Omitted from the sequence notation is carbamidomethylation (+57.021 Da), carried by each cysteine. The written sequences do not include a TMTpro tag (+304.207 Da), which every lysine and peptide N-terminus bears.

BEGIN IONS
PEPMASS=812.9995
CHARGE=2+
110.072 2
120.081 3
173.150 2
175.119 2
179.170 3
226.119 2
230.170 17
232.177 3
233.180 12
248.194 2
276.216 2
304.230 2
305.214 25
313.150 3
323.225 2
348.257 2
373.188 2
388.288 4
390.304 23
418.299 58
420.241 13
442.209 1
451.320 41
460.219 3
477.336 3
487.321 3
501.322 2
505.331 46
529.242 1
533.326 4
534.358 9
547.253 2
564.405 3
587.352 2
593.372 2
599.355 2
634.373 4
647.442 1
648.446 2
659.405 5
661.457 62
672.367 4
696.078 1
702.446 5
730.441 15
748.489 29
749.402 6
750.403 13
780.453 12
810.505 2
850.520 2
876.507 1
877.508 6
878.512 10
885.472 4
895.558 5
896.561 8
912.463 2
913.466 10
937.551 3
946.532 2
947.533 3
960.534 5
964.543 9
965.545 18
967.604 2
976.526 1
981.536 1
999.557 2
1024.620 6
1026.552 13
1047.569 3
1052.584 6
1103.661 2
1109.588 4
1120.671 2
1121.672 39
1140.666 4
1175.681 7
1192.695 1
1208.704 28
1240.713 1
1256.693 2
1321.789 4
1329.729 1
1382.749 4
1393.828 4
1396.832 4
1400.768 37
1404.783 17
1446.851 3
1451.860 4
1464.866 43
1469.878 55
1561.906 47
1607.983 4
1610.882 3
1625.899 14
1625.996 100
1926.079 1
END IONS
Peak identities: 451.320 = y1 +K, 564.405 = y2 +L, 661.457 = y3 +P, 748.489 = y4 +S, 895.558 = y5 +F, 1120.671 = y8 +PGA, 418.299 = b1 +I, 505.331 = b2 +S, 659.405 = b4 +PG, 730.441 = b5 +A, 877.508 = b6 +F, 964.543 = b7 +S, 487.321 = b2-H2O, 946.532 = b7-H2O, 390.304 = a1, 477.336 = a2, 702.446 = a5, 226.119 = internal PGA, 313.150 = internal SPGA, 373.188 = internal PGAF, 460.219 = internal PGAFS, 120.081 = imm. F, 305.214 = tag ion
Proposed peptide: ISPGAFSPLK (confident, 99%)
Mass error: -0.0 ppm; Matched intensity: 35%; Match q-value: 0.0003; Observed mass: 1623.984 Da; Residues whose order the peaks leave open: P3-G4

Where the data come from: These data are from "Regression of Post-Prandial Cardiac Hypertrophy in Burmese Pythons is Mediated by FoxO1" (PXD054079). The biological source of the sample is Python bivittatus. The digest was prepared with trypsin. Instrument = Q Exactive HF-X. Fragments with a clear isotope pattern were recalculated as singly charged ions.